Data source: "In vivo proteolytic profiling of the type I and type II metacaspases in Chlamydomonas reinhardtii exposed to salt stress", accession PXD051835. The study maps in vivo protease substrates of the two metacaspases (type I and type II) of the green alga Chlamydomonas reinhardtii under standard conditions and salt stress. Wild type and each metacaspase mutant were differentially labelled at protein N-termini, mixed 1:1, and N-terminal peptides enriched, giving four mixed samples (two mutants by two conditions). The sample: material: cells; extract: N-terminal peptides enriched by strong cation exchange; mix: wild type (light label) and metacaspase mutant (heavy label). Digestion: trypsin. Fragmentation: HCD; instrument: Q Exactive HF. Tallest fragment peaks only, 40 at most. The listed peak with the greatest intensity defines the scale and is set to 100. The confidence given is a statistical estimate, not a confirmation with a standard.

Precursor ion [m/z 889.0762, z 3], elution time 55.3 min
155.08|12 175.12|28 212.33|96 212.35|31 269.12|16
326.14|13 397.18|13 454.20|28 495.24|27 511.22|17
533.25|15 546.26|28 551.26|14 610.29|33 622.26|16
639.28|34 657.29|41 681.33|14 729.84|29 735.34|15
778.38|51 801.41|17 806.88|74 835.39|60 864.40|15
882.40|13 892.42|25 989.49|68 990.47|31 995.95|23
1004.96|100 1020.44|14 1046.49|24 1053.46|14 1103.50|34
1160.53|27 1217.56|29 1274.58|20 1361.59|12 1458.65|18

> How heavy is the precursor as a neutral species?
The calculation (m/z − 1.00728) × 3 returns 2664.207 Da.

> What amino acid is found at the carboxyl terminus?
R, arginine.

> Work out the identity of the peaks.
mz,ion
1004.96,y25(2+)
806.88,y19(2+)
989.49,y10
835.39,y8
778.38,y7
657.29,b9
639.28,b9-H2O
1103.50,y12
610.29,y5
729.84,y17(2+)
1217.56,y14
454.20,b7-H2O
175.12,y1
1160.53,y13
495.24,y10(2+)
892.42,y9
1046.49,y11
995.95,y25-H2O(2+)
1274.58,y15
1458.65,y17
511.22,b8-H2O
269.12,internal-GGGP
864.40,b12-H2O
1053.46,b15
681.33,y6
882.40,b12
397.18,internal-PGAGGG
1361.59,y16
155.08,internal-PG

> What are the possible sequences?
1. AGAGGSAGQPGAGGGPGPSGGGGGPGGPAGSYQR (0.99)

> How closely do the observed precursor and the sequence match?
Calculation gives m/z 889.0748, hence an error of +1.6 ppm.